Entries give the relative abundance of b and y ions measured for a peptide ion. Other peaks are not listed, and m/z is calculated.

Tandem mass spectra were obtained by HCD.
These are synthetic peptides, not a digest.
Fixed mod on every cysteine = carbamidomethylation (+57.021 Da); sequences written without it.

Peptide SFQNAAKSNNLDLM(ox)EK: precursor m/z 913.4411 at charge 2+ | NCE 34
```
(147.113, 598) = y1+
(235.108, 660) = b2+
(276.155, 333) = y2+
(363.166, 613) = b3+
(423.191, 742) = y3+
(477.209, 380) = b4+
(536.275, 769) = y4+
(548.246, 801) = b5+
(619.283, 291) = b6+
(651.302, 487) = y5+
(732.362, 266) = y13++
(764.386, 234) = y6+
(796.391, 262) = y14++
(834.410, 251) = b8+
(992.472, 446) = y8+
(1079.504, 1000) = y9+
(1207.599, 383) = y10+
(1278.636, 667) = y11+
(1290.607, 396) = b12+
(1463.716, 304) = y13+
```

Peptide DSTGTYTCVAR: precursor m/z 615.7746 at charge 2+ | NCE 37
```
(175.119, 340) = y1+
(203.066, 154) = b2+
(246.156, 209) = y2+
(303.655, 12) = y5++
(345.224, 151) = y3+
(385.187, 12) = y6++
(462.183, 21) = b5+
(505.255, 449) = y4+
(606.303, 1000) = y5+
(769.366, 782) = y6+
(870.414, 342) = y7+
(927.435, 701) = y8+
(1028.483, 142) = y9+
```

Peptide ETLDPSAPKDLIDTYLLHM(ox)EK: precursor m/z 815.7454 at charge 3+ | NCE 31
```
(147.113, 53) = y1+
(231.098, 334) = b2+
(276.155, 34) = y2+
(337.171, 38) = y5++
(344.182, 37) = b3+
(393.713, 47) = y6++
(423.191, 264) = y3+
(459.209, 172) = b4+
(475.244, 54) = y7++
(525.768, 101) = y8++
(560.250, 433) = y4+
(583.282, 48) = y9++
(584.298, 11) = b11++
(639.824, 18) = y10++
(673.334, 321) = y5+
(714.330, 60) = b7+
(748.878, 13) = b14++
(786.418, 261) = y6+
(866.453, 384) = y14++
(901.971, 119) = y15++
(939.478, 16) = b9+
(945.487, 112) = y16++
(949.481, 147) = y7+
(994.014, 1000) = y17++
(1050.529, 145) = y8+
(1051.527, 244) = y18++
(1054.505, 16) = b10+
(1108.069, 91) = y19++
(1165.556, 186) = y9+
(1167.589, 88) = b11+
(1278.640, 42) = y10+
(1280.673, 29) = b12+
(1391.724, 17) = y11+
(1506.751, 17) = y12+
```

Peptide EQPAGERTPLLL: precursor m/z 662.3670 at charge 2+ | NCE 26
```
(132.102, 58) = y1+
(245.186, 187) = y2+
(258.108, 365) = b2+
(355.161, 19) = b3+
(426.198, 18) = b4+
(435.209, 10) = b8++
(455.323, 44) = y4+
(483.736, 11) = b9++
(533.816, 874) = y10++
(540.278, 48) = b10++
(556.370, 17) = y5+
(596.820, 69) = b11++
(712.472, 25) = y6+
(768.363, 10) = b7+
(841.514, 26) = y7+
(869.411, 39) = b8+
(898.536, 148) = y8+
(969.573, 79) = y9+
(1066.625, 1000) = y10+
(1079.548, 83) = b10+
(1192.632, 11) = b11+
```

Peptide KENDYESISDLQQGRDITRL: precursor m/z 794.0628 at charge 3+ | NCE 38
```
(132.102, 98) = y1+
(258.145, 168) = b2+
(288.203, 85) = y2+
(372.188, 126) = b3+
(389.251, 374) = y3+
(487.215, 76) = b4+
(502.335, 468) = y4+
(543.804, 705) = y9++
(600.346, 1000) = y10++
(617.362, 117) = y5+
(657.860, 83) = y11++
(701.376, 258) = y12++
(757.918, 103) = y13++
(801.434, 466) = y14++
(865.955, 254) = y15++
(947.487, 367) = y16++
(1005.000, 95) = y17++
(1062.022, 173) = y18++
(1126.543, 116) = y19++
(1181.496, 52) = b10+
```

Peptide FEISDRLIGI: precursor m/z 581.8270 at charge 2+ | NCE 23
```
(132.102, 56) = y1+
(189.123, 430) = y2+
(277.118, 984) = b2+
(302.207, 89) = y3+
(374.685, 11) = b6++
(390.202, 122) = b3+
(415.292, 14) = y4+
(431.227, 150) = b7++
(443.771, 112) = y8++
(477.234, 26) = b4+
(487.769, 149) = b8++
(508.293, 13) = y9++
(516.280, 94) = b9++
(571.393, 30) = y5+
(592.261, 10) = b5+
(686.420, 100) = y6+
(748.362, 43) = b6+
(773.452, 682) = y7+
(861.446, 309) = b7+
(886.536, 1000) = y8+
(974.531, 542) = b8+
(1015.578, 77) = y9+
(1031.552, 90) = b9+
```

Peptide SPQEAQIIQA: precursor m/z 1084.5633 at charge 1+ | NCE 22
```
(218.114, 5) = y2+
(313.151, 5) = b3+
(331.198, 11) = y3+
(442.193, 39) = b4+
(444.282, 9) = y4+
(513.230, 92) = b5+
(572.340, 73) = y5+
(641.289, 358) = b6+
(643.377, 40) = y6+
(754.373, 986) = b7+
(772.420, 20) = y7+
(867.457, 1000) = b8+
(900.479, 46) = y8+
(995.516, 514) = b9+
(997.531, 8) = y9+
```

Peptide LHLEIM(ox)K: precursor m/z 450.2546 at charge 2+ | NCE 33
```
(147.113, 354) = y1+
(247.142, 15) = b4++
(251.150, 1000) = b2+
(294.148, 234) = y2+
(364.234, 180) = b3+
(393.713, 876) = y6++
(407.232, 219) = y3+
(493.277, 250) = b4+
(536.275, 153) = y4+
(606.361, 139) = b5+
(649.359, 427) = y5+
(786.418, 57) = y6+
```

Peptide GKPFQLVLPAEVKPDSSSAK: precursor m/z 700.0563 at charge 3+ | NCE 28
```
(147.113, 157) = y1+
(186.124, 486) = b2+
(283.176, 51) = b3+
(385.732, 42) = b7++
(410.214, 90) = y8++
(430.245, 48) = b4+
(459.748, 91) = y9++
(479.246, 174) = y5+
(558.303, 49) = b5+
(590.840, 44) = b11++
(608.314, 670) = y12++
(664.856, 374) = y13++
(671.388, 102) = b6+
(691.326, 1000) = y7+
(714.391, 346) = y14++
(770.456, 97) = b7+
(770.933, 435) = y15++
(810.461, 44) = b15++
(819.421, 161) = y8+
(834.962, 323) = y16++
(883.540, 183) = b8+
(908.496, 190) = y17++
(918.489, 115) = y9+
(957.023, 595) = y18++
(1118.569, 66) = y11+
(1180.672, 79) = b11+
(1215.622, 390) = y12+
(1279.741, 90) = b12+
(1328.706, 119) = y13+
(1427.774, 56) = y14+
```

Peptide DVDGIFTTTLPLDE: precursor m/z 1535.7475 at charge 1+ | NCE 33
```
(148.060, 17) = y1+
(215.103, 215) = b2+
(263.087, 115) = y2+
(330.130, 117) = b3+
(376.171, 63) = y3+
(387.151, 836) = b4+
(473.224, 1000) = y4+
(500.235, 699) = b5+
(586.308, 197) = y5+
(647.304, 337) = b6+
(748.351, 352) = b7+
(849.399, 23) = b8+
(950.447, 20) = b9+
```

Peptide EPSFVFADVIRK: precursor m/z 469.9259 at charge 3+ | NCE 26
```
(147.113, 19) = y1+
(208.653, 4) = y3++
(227.103, 5) = b2+
(258.187, 51) = y4++
(303.214, 18) = y2+
(315.700, 32) = y5++
(351.219, 105) = y6++
(416.298, 60) = y3+
(424.753, 742) = y7++
(474.287, 1000) = y8++
(515.366, 66) = y4+
(547.821, 235) = y9++
(560.271, 8) = b5+
(591.338, 869) = y10++
(630.393, 134) = y5+
(639.864, 22) = y11++
(701.430, 170) = y6+
(707.340, 4) = b6+
(848.499, 146) = y7+
(947.567, 39) = y8+
```